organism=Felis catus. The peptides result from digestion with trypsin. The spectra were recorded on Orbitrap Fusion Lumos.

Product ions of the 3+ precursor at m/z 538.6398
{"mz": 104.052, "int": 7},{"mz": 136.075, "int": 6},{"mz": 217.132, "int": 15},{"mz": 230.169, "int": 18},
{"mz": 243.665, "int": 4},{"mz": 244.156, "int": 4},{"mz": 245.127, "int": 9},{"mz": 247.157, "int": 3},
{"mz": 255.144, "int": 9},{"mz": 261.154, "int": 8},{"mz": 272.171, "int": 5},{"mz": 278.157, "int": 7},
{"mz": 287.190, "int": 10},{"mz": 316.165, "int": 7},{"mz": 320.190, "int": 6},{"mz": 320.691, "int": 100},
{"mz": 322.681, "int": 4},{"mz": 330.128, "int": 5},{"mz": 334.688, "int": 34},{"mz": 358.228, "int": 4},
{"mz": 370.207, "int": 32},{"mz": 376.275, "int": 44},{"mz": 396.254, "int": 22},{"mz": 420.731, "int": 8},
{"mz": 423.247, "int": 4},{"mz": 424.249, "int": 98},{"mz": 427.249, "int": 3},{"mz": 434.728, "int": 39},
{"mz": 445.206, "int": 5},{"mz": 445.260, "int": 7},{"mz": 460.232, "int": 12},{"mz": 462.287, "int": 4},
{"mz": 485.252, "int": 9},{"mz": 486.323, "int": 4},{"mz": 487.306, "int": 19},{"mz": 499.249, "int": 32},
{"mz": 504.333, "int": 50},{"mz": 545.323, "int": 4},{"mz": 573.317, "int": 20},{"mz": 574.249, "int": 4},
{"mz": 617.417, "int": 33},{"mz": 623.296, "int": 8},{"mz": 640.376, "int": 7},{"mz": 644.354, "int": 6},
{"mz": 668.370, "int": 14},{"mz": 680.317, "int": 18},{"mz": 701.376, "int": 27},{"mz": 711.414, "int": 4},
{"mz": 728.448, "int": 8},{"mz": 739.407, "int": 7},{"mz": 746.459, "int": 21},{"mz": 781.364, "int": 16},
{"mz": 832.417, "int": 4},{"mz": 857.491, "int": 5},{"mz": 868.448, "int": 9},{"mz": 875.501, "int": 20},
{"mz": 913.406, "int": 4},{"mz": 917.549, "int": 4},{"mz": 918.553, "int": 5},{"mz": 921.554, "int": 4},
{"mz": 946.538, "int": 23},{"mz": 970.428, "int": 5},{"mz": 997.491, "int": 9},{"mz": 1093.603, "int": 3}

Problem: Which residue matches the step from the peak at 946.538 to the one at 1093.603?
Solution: The difference is 147.065, which corresponds to phenylalanine (F), residue mass 147.068.

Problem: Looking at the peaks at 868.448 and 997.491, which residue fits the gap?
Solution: The residue matching the gap of 129.043 is glutamate (E), residue mass 129.043.

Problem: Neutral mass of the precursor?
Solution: With 1.00728 as the proton mass, (m/z − 1.00728) × 3 = 1612.898 Da.

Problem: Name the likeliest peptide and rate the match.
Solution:
1) (tmt)-GHPFAEELQK(tmt) (prob. 0.99)

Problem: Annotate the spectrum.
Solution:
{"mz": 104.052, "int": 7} [?],{"mz": 136.075, "int": 6} [?],{"mz": 217.132, "int": 15} [int(PF-CO)],{"mz": 230.169, "int": 18} [intact tag],
{"mz": 243.665, "int": 4} [?],{"mz": 244.156, "int": 4} [y2-NH3++],{"mz": 245.127, "int": 9} [int(PF)],{"mz": 247.157, "int": 3} [?],
{"mz": 255.144, "int": 9} [?],{"mz": 261.154, "int": 8} [b3++],{"mz": 272.171, "int": 5} [?],{"mz": 278.157, "int": 7} [?],
{"mz": 287.190, "int": 10} [b1],{"mz": 316.165, "int": 7} [int(PFA)],{"mz": 320.190, "int": 6} [?],{"mz": 320.691, "int": 100} [?],
{"mz": 322.681, "int": 4} [?],{"mz": 330.128, "int": 5} [int(AEE)],{"mz": 334.688, "int": 34} [b4++],{"mz": 358.228, "int": 4} [?],
{"mz": 370.207, "int": 32} [b5++],{"mz": 376.275, "int": 44} [y1],{"mz": 396.254, "int": 22} [a2],{"mz": 420.731, "int": 8} [?],
{"mz": 423.247, "int": 4} [?],{"mz": 424.249, "int": 98} [b2],{"mz": 427.249, "int": 3} [?],{"mz": 434.728, "int": 39} [b6++],
{"mz": 445.206, "int": 5} [int(PFAE)],{"mz": 445.260, "int": 7} [?],{"mz": 460.232, "int": 12} [?],{"mz": 462.287, "int": 4} [?],
{"mz": 485.252, "int": 9} [?],{"mz": 486.323, "int": 4} [y2-H2O],{"mz": 487.306, "int": 19} [y2-NH3],{"mz": 499.249, "int": 32} [b7++],
{"mz": 504.333, "int": 50} [y2],{"mz": 545.323, "int": 4} [?],{"mz": 573.317, "int": 20} [?],{"mz": 574.249, "int": 4} [int(PFAEE)],
{"mz": 617.417, "int": 33} [y3],{"mz": 623.296, "int": 8} [?],{"mz": 640.376, "int": 7} [a4],{"mz": 644.354, "int": 6} [?],
{"mz": 668.370, "int": 14} [b4],{"mz": 680.317, "int": 18} [?],{"mz": 701.376, "int": 27} [?],{"mz": 711.414, "int": 4} [a5],
{"mz": 728.448, "int": 8} [y4-H2O],{"mz": 739.407, "int": 7} [b5],{"mz": 746.459, "int": 21} [y4],{"mz": 781.364, "int": 16} [?],
{"mz": 832.417, "int": 4} [?],{"mz": 857.491, "int": 5} [y5-H2O],{"mz": 868.448, "int": 9} [b6],{"mz": 875.501, "int": 20} [y5],
{"mz": 913.406, "int": 4} [?],{"mz": 917.549, "int": 4} [?],{"mz": 918.553, "int": 5} [?],{"mz": 921.554, "int": 4} [?],
{"mz": 946.538, "int": 23} [y6],{"mz": 970.428, "int": 5} [?],{"mz": 997.491, "int": 9} [b7],{"mz": 1093.603, "int": 3} [y7]

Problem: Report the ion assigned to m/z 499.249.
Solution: What appears at m/z 499.249 is b7++, namely the first 7 residues (GHPFAEE), charge 2+.

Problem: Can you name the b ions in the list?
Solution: b1, b2, b3, b4, b5, b6 and b7.

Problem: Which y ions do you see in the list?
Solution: y1, y2, y3, y4, y5, y6 and y7.

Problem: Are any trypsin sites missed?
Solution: Zero.